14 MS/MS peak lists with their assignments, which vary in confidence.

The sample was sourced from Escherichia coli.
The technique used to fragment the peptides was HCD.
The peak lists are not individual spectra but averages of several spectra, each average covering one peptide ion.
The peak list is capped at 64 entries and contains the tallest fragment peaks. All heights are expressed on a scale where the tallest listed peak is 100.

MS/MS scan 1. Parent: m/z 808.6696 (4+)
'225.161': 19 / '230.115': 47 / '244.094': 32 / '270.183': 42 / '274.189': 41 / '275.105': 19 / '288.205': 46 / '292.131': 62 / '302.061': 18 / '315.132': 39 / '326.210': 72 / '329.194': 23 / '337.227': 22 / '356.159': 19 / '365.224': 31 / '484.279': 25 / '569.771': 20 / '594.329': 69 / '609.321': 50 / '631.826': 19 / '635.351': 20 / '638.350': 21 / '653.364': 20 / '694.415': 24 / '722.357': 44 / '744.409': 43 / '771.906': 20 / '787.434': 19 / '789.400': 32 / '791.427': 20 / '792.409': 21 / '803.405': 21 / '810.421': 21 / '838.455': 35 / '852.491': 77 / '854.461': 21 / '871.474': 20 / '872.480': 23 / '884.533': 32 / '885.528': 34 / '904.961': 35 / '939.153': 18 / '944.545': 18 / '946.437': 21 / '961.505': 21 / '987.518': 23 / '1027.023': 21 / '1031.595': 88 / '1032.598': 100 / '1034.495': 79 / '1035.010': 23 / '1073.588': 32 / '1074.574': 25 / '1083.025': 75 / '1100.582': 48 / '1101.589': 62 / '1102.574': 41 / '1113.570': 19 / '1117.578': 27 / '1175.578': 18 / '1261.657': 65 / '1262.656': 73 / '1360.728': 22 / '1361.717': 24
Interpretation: VAVFTQGAN(deam)AEAAKAAGAELVGMEDLAEQIKK
Conf.: 60%
Other contenders: none in contention
Assignments:
  270.183 b3
  939.153 y28(3+)
  944.545 y8
  1073.588 y9
  1074.574 y9 M+1
  1261.657 y11
  1262.656 y11 M+1
  1360.728 y12
  1361.717 y12 M+1

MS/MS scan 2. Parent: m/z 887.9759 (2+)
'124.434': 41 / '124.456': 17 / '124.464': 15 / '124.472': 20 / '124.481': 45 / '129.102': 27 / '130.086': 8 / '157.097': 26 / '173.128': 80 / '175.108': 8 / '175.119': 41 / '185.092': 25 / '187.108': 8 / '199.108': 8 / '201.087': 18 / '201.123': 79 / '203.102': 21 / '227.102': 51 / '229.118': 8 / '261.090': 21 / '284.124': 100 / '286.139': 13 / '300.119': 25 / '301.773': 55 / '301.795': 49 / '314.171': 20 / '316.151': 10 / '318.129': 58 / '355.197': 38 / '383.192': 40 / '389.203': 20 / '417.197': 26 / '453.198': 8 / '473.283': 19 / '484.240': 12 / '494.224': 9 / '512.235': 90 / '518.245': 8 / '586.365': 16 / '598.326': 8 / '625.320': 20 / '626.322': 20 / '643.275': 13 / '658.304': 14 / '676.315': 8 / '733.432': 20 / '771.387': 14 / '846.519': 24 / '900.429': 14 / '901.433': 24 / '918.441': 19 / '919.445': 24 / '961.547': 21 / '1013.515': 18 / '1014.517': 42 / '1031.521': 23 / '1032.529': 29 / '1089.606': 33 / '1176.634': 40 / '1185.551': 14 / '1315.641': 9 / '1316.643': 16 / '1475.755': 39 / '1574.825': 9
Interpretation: TVVGGGQSGADLFLNALR
Conf.: 99%
Other contenders: none in contention
Assignments:
  173.128 a2
  175.119 y1
  201.123 b2
  473.283 y4
  586.365 y5
  733.432 y6
  846.519 y7
  961.547 y8
  1089.606 y10
  1176.634 y11
  1475.755 y15
  1574.825 y16

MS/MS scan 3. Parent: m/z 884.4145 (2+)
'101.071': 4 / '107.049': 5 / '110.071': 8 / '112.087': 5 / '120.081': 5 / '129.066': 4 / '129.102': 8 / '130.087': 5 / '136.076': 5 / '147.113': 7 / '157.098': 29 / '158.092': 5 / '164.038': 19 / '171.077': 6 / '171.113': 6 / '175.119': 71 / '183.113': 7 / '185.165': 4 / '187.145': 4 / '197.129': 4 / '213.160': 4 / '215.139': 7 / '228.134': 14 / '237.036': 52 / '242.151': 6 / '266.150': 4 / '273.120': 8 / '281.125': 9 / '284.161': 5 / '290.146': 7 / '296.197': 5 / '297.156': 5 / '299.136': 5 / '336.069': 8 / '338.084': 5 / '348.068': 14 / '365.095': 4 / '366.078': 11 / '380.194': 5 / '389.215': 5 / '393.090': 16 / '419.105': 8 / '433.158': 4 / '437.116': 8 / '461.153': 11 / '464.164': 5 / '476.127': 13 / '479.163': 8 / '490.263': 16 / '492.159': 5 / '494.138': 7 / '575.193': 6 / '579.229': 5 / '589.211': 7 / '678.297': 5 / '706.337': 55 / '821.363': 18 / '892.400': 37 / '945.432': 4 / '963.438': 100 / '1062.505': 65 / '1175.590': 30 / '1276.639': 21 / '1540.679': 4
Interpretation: (bz)-VGAC(cam)TLVAADSETVDR
Conf.: 99%
Other contenders: none in contention
Protein match: Aspartate aminotransferase (aspC, P00509)
Residues: 255-270
Assignments:
  101.071 GA-28 internal
  112.087 Imm-R-17
  129.066 GA internal
  158.092 y1-17
  171.113 VA internal
  175.119 y1
  185.165 LV-28 internal
  187.145 TL-28 internal
  197.129 TL-18 internal
  213.160 LV internal
  215.139 TL internal
  242.151 VAA internal
  273.120 y2-17
  290.146 y2
  389.215 y3
  433.158 DSET internal
  490.263 y4
  821.363 y7
  892.400 y8
  945.432 y9-18
  963.438 y9
  1175.590 y11
  1276.639 y12

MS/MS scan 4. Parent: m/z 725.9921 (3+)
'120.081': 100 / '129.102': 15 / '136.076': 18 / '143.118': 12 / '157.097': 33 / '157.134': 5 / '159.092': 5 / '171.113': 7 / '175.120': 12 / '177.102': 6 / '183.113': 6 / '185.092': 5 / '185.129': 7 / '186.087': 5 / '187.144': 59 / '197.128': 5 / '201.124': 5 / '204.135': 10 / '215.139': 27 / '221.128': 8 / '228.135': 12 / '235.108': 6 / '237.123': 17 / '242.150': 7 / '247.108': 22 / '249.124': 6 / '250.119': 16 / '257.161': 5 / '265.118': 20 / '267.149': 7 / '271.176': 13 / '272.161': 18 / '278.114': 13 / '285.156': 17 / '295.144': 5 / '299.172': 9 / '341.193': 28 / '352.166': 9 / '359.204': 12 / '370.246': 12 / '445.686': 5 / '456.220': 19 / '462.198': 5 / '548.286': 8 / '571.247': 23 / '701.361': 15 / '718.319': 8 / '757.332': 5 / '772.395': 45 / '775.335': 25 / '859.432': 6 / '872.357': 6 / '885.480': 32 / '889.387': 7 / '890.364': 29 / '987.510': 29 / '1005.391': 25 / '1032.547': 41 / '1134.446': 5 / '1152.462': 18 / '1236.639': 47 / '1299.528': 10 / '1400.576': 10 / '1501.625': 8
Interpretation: VGAGINYTTFFDN(deam)GFN(deam)DHGK
Conf.: 99%
Other contenders: none in contention
Protein match: Outer membrane protein W (ompW, P0A915)
Residues: 121-140
Assignments:
  120.081 Imm-F
  129.102 a2
  136.076 Imm-Y
  143.118 GI-28 internal
  157.097 b2
  171.113 GI internal
  186.087 GAG internal
  204.135 y2
  221.128 TF-28 internal
  228.135 b3
  237.123 YT-28 internal
  242.150 AGI internal
  247.108 YT-18 internal
  249.124 TF internal
  250.119 NY-28 internal
  257.161 a4
  265.118 YT internal
  267.149 b4-18
  278.114 NY internal
  285.156 b4
  295.144 FF internal
  299.172 GAGI internal
  341.193 y3
  445.686 y8(2+)
  456.220 y4
  571.247 y5
  718.319 y6
  757.332 y7-18
  775.335 y7
  859.432 b9-18
  872.357 y8-18
  890.364 y8
  1005.391 y9
  1134.446 y10-18
  1152.462 y10
  1299.528 y11
  1400.576 y12
  1501.625 y13

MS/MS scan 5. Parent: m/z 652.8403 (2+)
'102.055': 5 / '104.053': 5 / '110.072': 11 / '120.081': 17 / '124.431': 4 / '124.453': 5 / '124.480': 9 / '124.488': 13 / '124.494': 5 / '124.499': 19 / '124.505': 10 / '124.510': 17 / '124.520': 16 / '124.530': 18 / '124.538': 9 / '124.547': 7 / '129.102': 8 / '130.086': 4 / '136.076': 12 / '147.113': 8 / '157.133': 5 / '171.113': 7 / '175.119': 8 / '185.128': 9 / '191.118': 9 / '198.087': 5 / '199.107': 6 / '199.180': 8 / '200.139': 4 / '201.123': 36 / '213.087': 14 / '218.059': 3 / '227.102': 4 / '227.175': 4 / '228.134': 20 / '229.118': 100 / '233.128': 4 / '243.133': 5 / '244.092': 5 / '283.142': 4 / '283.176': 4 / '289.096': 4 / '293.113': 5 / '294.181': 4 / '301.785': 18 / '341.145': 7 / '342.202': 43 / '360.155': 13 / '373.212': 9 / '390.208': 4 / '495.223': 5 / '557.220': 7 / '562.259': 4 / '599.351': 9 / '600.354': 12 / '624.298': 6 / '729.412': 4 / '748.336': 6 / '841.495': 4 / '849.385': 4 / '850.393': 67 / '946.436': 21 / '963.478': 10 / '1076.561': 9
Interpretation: VELLPENSEFK
Conf.: 99%
Other contenders: none in contention
Protein match: LexA repressor (lexA, P0A7C2)
Residues: 165-175
Assignments:
  102.055 Imm-E
  120.081 Imm-F
  129.102 y1-18
  130.086 y1-17
  147.113 y1
  199.107 PE-28 internal
  199.180 LL-28 internal
  201.123 a2
  227.102 PE internal
  227.175 LL internal
  229.118 b2
  243.133 EL internal
  244.092 EN internal
  294.181 y2
  341.145 PEN internal
  342.202 b3
  557.220 PENSE internal
  624.298 y5
  850.393 y7
  963.478 y8
  1076.561 y9

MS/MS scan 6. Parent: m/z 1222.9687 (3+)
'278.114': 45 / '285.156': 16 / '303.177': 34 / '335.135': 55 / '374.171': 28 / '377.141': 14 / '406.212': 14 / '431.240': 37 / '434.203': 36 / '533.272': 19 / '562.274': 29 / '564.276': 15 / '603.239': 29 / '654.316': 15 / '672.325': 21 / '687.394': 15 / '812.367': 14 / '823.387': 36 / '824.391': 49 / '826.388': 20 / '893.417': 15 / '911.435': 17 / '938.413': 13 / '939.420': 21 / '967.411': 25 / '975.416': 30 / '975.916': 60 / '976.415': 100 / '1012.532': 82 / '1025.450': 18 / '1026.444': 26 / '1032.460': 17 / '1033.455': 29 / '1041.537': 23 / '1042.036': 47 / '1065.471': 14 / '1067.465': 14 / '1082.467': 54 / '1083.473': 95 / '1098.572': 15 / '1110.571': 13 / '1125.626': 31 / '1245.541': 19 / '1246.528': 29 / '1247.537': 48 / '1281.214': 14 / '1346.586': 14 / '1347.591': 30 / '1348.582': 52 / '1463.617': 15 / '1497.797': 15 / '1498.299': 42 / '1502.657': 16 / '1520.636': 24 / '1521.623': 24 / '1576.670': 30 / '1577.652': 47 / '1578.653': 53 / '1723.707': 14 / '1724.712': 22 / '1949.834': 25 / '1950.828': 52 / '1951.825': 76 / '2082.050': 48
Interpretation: VNATTGQPLSFELLLPASSN(deam)SQWVLPFQHSLQR
Conf.: 60%
Other contenders: none in contention
Assignments:
  285.156 b3
  303.177 y2
  654.316 b7-18
  672.325 b7
  1012.532 y8
  1042.036 y18(2+)
  1098.572 y19(2+)
  1125.626 y9
  1498.299 y26(2+)

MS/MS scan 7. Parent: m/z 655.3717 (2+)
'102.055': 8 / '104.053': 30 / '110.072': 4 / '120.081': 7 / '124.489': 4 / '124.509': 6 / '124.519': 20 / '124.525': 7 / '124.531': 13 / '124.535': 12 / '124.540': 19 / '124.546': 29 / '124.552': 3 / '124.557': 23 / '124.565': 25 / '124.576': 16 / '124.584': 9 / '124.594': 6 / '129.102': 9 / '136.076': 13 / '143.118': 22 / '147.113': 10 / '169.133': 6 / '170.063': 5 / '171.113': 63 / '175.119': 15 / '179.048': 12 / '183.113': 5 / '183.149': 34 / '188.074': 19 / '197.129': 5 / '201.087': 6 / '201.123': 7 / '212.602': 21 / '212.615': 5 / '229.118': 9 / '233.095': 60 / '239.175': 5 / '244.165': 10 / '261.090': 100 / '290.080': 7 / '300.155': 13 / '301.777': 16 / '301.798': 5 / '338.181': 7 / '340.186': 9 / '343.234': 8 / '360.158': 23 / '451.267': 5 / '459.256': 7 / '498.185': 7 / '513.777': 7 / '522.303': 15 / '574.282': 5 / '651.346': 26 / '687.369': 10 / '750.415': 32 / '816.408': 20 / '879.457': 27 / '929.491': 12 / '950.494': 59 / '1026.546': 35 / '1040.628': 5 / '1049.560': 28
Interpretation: VALPLELDNTPK
Conf.: 99%
Other contenders: none in contention
Protein match: Methionine import ATP-binding protein MetN (metN, P30750)
Residues: 103-114
Assignments:
  102.055 Imm-E
  129.102 y1-18
  143.118 a2
  147.113 y1
  171.113 b2
  244.165 y2
  340.186 PLE internal
  459.256 y4
  513.777 y9(2+)
  574.282 y5
  687.369 y6
  816.408 y7
  929.491 y8
  1026.546 y9

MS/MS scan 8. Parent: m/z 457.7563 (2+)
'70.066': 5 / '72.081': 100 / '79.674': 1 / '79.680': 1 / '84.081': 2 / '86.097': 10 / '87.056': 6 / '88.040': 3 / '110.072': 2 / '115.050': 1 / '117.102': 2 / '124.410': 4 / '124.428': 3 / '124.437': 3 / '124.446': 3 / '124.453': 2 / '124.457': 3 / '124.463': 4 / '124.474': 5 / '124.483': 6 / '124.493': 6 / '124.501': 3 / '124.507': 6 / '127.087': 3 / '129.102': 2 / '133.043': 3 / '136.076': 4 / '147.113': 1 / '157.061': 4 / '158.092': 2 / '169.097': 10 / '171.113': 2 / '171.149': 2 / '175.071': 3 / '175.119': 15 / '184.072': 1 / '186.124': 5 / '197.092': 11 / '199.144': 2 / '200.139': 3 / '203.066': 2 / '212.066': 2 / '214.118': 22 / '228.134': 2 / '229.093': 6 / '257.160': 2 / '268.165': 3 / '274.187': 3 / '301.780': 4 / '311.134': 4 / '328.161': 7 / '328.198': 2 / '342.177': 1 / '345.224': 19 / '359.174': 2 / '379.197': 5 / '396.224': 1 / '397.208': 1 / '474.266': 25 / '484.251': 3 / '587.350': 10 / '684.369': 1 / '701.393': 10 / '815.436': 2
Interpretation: VNNLEAVR
Conf.: 99%
Other contenders: none in contention
Assignments:
  72.081 Imm-V
  86.097 Imm-L/I
  87.056 Imm-N
  158.092 y1-17
  171.113 AV internal
  175.119 y1
  186.124 a2
  197.092 b2-17
  200.139 NL-28 internal
  214.118 b2
  228.134 NL internal
  229.093 NN internal
  257.160 y2-17
  274.187 y2
  311.134 b3-17
  328.161 b3
  328.198 y3-17
  342.177 NNL internal
  345.224 y3
  474.266 y4
  587.350 y5
  684.369 y6-17
  701.393 y6
  815.436 y7

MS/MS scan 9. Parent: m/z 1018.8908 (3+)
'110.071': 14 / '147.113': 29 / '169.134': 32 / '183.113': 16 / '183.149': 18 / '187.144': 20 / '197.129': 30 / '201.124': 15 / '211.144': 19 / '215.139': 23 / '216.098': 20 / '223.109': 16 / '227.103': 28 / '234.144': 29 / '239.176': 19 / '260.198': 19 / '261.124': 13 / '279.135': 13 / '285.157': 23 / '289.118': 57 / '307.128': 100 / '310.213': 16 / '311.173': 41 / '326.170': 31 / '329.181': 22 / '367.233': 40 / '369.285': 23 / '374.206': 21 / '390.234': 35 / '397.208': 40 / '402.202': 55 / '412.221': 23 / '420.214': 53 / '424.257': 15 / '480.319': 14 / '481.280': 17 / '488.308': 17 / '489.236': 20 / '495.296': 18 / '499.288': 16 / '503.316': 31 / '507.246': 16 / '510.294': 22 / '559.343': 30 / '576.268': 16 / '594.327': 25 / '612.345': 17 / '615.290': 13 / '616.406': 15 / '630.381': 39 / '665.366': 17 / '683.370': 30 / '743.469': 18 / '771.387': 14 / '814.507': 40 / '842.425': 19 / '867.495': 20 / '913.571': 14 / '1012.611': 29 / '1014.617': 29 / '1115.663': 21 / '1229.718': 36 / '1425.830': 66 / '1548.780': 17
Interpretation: VAKTC(cam)PKAC(cam)IGIITN(deam)PVN(deam)TTVAIAAEVLK
Conf.: 90%
Other contenders: none in contention
Protein match: Malate dehydrogenase (mdh, P61889)
Residues: 105-133
Assignments:
  147.113 y1
  260.198 y2
  329.181 b6(2+)
  488.308 y4
  499.288 y10-17(2+)
  559.343 y5
  630.381 y6
  743.469 y7
  814.507 y8
  913.571 y9
  1014.617 y10
  1115.663 y11

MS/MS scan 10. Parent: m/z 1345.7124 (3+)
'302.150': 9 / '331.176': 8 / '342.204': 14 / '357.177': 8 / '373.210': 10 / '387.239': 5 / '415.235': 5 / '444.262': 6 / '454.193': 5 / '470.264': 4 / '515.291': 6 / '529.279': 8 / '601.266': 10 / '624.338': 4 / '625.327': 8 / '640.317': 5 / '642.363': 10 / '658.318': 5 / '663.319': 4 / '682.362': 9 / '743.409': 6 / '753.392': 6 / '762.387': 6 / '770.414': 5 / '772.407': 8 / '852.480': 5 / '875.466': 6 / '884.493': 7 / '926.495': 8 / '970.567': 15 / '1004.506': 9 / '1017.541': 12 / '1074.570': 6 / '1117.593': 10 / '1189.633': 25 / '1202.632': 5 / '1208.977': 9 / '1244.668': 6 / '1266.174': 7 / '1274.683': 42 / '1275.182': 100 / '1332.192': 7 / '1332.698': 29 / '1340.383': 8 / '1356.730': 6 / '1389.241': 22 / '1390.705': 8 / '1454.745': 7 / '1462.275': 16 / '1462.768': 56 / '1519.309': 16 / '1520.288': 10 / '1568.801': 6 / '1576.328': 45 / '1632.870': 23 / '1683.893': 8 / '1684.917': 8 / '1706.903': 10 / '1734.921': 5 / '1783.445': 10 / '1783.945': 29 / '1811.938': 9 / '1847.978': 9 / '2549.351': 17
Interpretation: VEIAGPGFINIFLDPAFLAEHVQ(deam)QALASDRLGVATPEK
Conf.: 45%
Other contenders: VEIAGPGFINIFLDPAFLAEHVQQ(deam)ALASDRLGVATPEK (40%)
Protein match: Arginine--tRNA ligase (argS, P11875)
Residues: 75-112
Assignments for the leading candidate:
  302.150 PGF internal
  342.204 b3
  357.177 VQ(deam)Q internal
  373.210 y3
  415.235 PGFI internal
  470.264 b5
  529.279 PGFIN internal
  624.338 b7
  642.363 PGFINI internal
  753.392 b8-18
  884.493 b9
  970.567 y9
  1117.593 y21(2+)
  1266.174 y24-18(2+)
  1275.182 y24(2+)
  1332.698 y25(2+)
  1389.241 y26(2+)
  1462.768 y27(2+)
  1519.309 y28(2+)
  1576.328 y29(2+)
  1632.870 y30(2+)
  1734.921 y32(2+)
  1783.445 y33(2+)
  1783.945 y17
  1811.938 y34(2+)
  2549.351 y24

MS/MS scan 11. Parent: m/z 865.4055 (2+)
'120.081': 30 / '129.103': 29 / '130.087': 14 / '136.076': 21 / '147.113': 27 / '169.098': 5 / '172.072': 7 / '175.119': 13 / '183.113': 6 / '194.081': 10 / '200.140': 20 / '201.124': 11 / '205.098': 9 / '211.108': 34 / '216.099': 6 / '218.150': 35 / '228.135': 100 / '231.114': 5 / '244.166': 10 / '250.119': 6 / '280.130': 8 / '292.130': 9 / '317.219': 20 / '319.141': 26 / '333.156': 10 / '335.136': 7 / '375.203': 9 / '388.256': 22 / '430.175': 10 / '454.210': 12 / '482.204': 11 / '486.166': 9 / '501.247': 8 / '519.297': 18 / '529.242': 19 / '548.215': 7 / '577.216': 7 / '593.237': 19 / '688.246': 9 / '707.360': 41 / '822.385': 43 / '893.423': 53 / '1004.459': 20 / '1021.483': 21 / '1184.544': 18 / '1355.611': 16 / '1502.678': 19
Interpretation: VQFGNYQAN(deam)GMMAVAK
Conf.: 99%
Other contenders: none in contention
Assignments:
  120.081 Imm-F
  129.103 y1-18
  130.087 y1-17
  136.076 Imm-Y
  147.113 y1
  172.072 GN internal
  200.140 a2
  201.124 y2-17
  205.098 FG internal
  211.108 b2-17
  218.150 y2
  228.135 b2
  292.130 YQ internal
  317.219 y3
  319.141 FGN internal
  333.156 QFG internal
  335.136 GNY internal
  375.203 b3
  388.256 y4
  482.204 FGNY internal
  519.297 y5
  529.242 b5-17
  707.360 y7
  822.385 y8
  893.423 y9
  1004.459 y10-17
  1021.483 y10
  1184.544 y11
  1355.611 y13
  1502.678 y14

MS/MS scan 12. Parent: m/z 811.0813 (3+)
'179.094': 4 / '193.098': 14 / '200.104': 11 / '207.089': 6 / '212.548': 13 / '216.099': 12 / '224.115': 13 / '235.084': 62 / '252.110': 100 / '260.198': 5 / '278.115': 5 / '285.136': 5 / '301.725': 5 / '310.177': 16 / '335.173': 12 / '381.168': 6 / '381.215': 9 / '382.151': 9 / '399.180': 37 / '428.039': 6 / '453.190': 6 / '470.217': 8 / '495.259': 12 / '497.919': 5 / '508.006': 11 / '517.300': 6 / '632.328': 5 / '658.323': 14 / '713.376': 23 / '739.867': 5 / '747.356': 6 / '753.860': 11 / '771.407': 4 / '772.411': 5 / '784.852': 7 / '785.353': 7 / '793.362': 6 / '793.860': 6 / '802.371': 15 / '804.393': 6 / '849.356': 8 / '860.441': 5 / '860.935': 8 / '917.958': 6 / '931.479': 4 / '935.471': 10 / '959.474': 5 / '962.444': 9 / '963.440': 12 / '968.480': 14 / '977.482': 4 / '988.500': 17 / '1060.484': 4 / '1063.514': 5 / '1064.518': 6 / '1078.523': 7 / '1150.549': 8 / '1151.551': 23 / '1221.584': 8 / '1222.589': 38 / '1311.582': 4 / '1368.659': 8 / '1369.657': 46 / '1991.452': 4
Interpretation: VEDKVIKNHFASEYIYNAYK
Conf.: 90%
Other contenders: none in contention
Protein match: Bifunctional aldehyde-alcohol dehydrogenase AdhE (adhE, P0A9Q7)
Residues: 62-81
Assignments:
  310.177 y2
  381.215 y3
  495.259 y4
  658.323 y5
  771.407 y6
  1063.514 y8
  1064.518 y8 M+1
  1150.549 y9
  1221.584 y10
  1368.659 y11

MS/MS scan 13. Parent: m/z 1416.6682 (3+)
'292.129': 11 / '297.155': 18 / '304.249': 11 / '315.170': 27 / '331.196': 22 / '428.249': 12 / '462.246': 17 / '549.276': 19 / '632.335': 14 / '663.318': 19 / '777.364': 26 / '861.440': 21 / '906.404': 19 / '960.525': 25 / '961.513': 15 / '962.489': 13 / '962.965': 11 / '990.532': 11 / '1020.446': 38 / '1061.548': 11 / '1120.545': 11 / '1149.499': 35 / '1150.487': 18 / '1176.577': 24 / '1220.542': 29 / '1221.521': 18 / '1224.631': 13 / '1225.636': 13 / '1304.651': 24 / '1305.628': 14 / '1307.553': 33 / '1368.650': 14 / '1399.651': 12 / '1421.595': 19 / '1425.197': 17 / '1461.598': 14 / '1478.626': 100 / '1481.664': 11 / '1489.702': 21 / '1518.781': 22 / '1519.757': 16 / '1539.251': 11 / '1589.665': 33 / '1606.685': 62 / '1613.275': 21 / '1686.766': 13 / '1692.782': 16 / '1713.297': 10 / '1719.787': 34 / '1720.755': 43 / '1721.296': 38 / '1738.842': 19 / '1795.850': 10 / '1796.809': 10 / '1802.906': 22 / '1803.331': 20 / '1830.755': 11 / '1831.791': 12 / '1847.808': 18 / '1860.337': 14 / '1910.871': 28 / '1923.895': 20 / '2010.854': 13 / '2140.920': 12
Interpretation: VTNLTDYGC(cam)FVEIEEGVEGLVHVSEMDWTNKN(deam)IHPSK
Conf.: 45%
Other contenders: VTNLTDYGC(cam)FVEIEEGVEGLVHVSEMDWTN(deam)KNIHPSK (40%)
Protein match: Small ribosomal subunit protein bS1 (rpsA, P0AG67)
Residues: 284-320
Assignments for the leading candidate:
  297.155 b3-18
  315.170 b3
  331.196 y3
  428.249 b4
  1225.636 y10
  1368.650 y24(2+)
  1399.651 b12
  1425.197 y25(2+)
  1489.702 y26(2+)
  1539.251 y27(2+)
  1692.782 y29(2+)
  1721.296 y30(2+)
  1860.337 y32(2+)
  1910.871 y33(2+)
  1923.895 y16

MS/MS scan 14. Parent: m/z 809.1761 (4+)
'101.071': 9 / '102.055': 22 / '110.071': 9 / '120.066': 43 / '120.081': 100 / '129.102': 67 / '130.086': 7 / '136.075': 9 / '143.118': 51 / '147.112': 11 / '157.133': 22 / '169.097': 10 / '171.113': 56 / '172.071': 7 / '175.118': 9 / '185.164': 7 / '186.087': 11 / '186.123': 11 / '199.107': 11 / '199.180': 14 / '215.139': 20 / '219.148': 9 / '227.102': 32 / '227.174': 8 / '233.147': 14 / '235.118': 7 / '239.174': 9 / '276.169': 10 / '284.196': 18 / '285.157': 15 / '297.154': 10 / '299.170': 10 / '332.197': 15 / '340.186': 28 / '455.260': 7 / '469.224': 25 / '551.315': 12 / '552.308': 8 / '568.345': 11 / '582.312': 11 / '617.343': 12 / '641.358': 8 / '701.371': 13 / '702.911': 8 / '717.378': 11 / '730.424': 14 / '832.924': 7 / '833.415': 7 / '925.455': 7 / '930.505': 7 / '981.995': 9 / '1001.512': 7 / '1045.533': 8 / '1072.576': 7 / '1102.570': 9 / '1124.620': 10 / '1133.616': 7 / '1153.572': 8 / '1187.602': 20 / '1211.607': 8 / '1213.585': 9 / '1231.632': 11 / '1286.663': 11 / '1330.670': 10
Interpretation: VAIANVLKEEGFIEDFKVEGDTKPELELT
Conf.: 99%
Other contenders: none in contention
Protein match: Small ribosomal subunit protein uS8 (rpsH, P0A7W7)
Residues: 34-62
Assignments:
  102.055 y1-18
  120.066 y1
  120.081 Imm-F
  143.118 a2
  171.113 b2
  186.087 AN internal
  199.107 PE-28 internal
  215.139 y2-18
  227.102 PE internal
  233.147 y2
  276.169 FK internal
  284.196 b3
  285.157 ANV internal
  299.170 IAN internal
  340.186 PEL internal
  469.224 PELE internal
  551.315 b6-17
  568.345 b6
  582.312 PELEL internal
  701.371 y6
  925.455 y16(2+)
  930.505 y8
  981.995 y17(2+)
  1045.533 y9
  1102.570 y10
  1124.620 b11
  1213.585 y11-18
  1330.670 y12